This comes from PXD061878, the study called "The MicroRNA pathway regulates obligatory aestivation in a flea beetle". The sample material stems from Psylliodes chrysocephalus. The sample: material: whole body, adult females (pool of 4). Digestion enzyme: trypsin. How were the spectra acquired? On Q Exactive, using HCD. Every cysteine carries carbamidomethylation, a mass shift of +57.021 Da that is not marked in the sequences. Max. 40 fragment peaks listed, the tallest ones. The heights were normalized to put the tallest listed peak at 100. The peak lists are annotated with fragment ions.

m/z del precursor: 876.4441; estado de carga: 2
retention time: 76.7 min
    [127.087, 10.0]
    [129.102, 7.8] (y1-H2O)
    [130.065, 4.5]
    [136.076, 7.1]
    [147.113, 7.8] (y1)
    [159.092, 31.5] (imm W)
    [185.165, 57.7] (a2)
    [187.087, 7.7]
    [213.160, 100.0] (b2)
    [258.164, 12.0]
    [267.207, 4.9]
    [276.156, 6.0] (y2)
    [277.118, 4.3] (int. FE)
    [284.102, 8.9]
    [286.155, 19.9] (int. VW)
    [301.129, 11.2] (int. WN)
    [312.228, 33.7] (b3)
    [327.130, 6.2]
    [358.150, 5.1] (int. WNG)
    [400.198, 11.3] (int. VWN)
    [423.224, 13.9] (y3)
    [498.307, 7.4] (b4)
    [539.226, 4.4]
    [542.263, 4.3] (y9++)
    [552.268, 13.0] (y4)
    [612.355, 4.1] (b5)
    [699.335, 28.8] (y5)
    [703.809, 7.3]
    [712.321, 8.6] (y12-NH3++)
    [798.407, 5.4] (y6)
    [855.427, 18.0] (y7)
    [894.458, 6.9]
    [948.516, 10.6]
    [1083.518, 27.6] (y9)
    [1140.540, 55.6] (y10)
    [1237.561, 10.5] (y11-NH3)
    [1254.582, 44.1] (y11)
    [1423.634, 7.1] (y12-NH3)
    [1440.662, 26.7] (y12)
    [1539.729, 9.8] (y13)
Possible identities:
1. VIVWNGPMGVFEFEK (confidence 0.99)
Formula: C84H122N18O21S
Theoretical neutral mass: 1750.8753 Da
Error: -0.9 ppm
Matched intensity: 87%
Bond coverage: 12 of 14
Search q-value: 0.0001
Organism: Psylliodes chrysocephalus
Measured neutral mass: 1750.874 Da
Order taken from the database: V1-I2, P7-M8